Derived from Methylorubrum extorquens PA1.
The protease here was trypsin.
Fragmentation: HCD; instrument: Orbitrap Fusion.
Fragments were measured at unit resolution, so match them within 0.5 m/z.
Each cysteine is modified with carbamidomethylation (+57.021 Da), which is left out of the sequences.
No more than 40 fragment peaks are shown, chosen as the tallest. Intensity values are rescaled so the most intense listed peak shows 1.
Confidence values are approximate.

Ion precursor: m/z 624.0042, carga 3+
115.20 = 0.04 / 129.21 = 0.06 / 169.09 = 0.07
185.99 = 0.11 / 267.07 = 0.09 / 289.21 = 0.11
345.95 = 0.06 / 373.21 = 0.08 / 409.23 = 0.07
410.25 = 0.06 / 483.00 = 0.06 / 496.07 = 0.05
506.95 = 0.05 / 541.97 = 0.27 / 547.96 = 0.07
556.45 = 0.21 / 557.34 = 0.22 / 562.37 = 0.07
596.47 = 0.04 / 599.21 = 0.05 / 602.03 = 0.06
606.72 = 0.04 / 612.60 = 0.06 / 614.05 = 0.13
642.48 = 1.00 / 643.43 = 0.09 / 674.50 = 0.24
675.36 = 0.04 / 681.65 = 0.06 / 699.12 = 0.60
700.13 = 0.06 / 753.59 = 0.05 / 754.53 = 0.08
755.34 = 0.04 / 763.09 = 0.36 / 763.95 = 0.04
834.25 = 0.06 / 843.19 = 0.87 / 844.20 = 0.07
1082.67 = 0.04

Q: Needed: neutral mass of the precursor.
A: Mass (neutral) 1868.991 Da, computed as (m/z − 1.00728) × 3.

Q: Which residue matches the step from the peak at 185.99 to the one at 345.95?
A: A gap of 159.96 fits cysteine (C) with carbamidomethylation, residue mass 160.03.

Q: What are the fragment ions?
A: 506.95: y9 2+; 557.34: y10 2+; 614.05: y11 2+; 699.12: y13 2+; 763.09: y14 2+; 843.19: y15 2+; 562.37: y15 3+; 185.99: b2; 345.95: b3; 556.45: y15-H2O 3+; 169.09: b2-NH3; 642.48: y12 2+ or y6

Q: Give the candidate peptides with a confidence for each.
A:
* GQCQLGLTLTRPEAAVR, almost certain

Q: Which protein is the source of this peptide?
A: YicC family protein (KEC54_11470, A0AAX3WPE8), residues 73 to 89 (not unique: other genes encoding it, 1).